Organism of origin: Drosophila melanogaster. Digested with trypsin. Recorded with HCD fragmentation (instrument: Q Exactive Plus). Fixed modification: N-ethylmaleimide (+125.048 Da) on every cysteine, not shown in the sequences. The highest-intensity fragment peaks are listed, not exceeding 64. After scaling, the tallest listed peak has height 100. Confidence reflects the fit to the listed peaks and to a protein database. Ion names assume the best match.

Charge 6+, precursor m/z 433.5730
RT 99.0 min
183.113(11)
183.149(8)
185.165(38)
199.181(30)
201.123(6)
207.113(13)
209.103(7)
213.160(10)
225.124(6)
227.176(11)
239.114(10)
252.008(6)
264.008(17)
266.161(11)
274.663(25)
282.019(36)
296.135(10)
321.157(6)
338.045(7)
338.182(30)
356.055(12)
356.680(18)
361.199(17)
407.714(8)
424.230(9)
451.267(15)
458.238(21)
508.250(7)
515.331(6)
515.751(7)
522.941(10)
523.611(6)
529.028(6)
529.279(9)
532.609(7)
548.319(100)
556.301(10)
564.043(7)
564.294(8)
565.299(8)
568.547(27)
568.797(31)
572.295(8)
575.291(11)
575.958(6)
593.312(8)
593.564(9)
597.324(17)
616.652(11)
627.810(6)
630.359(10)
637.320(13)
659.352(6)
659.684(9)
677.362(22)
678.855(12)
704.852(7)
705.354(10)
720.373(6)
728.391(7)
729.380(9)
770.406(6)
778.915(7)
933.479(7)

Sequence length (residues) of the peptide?
It has 22 residues.

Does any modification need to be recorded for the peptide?
No modifications to list.

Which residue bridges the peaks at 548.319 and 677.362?
Spacing 129.043 -> glutamate (E), residue mass 129.043.

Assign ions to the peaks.
338.182 is y2, 451.267 is y3, 548.319 is y4, 274.663 is y4^2+, 677.362 is y5, 407.714 is y6^2+, 458.238 is y7^2+, 515.751 is y8^2+, 572.295 is y9^2+, 704.852 is y11^2+, 616.652 is y15^3+, 659.352 is y16^3+, 227.176 is b2, 321.157 is y2-NH3, 627.810 is y10-NH3^2+, 199.181 is a2, 296.135 is int SAH, 424.230 is int SAHK, 659.684 is y16^3+ iso1, 705.354 is y11^2+ iso1

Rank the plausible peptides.
LLVSAHKPTLQHQIDTHEPIYR (secure, 99%)

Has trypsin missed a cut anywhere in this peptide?
None.